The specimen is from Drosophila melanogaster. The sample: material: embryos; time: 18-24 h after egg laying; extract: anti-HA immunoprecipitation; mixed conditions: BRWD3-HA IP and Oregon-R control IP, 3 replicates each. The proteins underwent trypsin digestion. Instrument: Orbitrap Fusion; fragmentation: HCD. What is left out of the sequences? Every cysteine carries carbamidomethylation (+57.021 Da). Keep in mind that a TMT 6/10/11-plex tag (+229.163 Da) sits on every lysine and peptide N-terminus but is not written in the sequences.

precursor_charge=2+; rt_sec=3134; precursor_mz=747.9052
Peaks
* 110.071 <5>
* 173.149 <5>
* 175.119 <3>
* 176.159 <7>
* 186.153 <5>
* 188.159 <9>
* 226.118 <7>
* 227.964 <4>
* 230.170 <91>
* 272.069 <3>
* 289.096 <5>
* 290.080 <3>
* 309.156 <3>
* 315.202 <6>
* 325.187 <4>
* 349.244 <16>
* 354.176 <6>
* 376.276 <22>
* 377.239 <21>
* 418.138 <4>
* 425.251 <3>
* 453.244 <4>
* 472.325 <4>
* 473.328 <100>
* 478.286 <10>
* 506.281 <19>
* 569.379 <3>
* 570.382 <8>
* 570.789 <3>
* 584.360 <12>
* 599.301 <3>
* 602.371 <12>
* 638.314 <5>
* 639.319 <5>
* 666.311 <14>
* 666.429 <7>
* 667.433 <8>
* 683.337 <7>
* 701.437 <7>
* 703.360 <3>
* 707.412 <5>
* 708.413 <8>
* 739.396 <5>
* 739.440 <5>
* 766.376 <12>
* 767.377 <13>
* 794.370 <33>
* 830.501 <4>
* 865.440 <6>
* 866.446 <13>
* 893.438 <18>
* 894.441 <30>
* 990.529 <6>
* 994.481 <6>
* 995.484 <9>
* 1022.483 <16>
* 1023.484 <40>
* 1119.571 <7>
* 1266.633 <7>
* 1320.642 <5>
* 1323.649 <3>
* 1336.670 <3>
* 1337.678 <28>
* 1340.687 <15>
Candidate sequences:
#1 FECQVEPK	99%
PTMs: only the fixed ones; Formula: C61[13C]8H109N13[15N]2O19S; Precursor mass error: +0.3 ppm; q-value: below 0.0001; Observed mass: 1493.796 Da
Annotated peaks: [(376.276, "y1"), (473.328, "y2"), (602.371, "y3"), (701.437, "y4"), (377.239, "b1"), (506.281, "b2"), (666.311, "b3"), (794.370, "b4"), (893.438, "b5"), (1022.483, "b6"), (584.360, "y3-H2O"), (349.244, "a1"), (478.286, "a2"), (638.314, "a3"), (766.376, "a4"), (865.440, "a5"), (994.481, "a6"), (739.396, "prec-NH3++"), (272.069, "int. EC-H2O"), (289.096, "int. CQ"), (290.080, "int. EC"), (418.138, "int. ECQ"), (230.170, "cleaved tag")]